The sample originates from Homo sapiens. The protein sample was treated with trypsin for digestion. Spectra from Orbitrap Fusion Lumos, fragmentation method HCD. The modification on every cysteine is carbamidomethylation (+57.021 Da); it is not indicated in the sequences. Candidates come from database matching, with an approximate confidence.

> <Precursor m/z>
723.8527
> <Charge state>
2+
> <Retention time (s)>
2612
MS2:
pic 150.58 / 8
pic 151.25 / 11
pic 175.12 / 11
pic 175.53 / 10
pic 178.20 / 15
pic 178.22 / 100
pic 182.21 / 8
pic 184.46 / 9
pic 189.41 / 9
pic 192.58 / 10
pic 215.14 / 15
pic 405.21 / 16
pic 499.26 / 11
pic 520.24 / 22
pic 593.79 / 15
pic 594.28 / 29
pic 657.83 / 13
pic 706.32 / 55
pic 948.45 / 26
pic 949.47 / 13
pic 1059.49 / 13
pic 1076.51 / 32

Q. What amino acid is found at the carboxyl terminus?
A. That is arginine (R).

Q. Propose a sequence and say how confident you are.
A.
* EIQQK(+114.04)WDTER (99%)

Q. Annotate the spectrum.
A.
175.12 y1
215.14 a2
405.21 y3
499.26 b4
520.24 y4
593.79 y8-H2O++
594.28 y8-NH3++
706.32 y5
948.45 y6
1059.49 y7-NH3
1076.51 y7

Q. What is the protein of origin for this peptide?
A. Leucine--tRNA ligase, cytoplasmic (LARS1, Q9P2J5), residues 19 to 28.

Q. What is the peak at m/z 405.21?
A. The ion y3 accounts for m/z 405.21: the last 3 residues (TER), charge 1+.

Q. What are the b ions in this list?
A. b4.

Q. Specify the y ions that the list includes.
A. y1, y3, y4, y5, y6 and y7.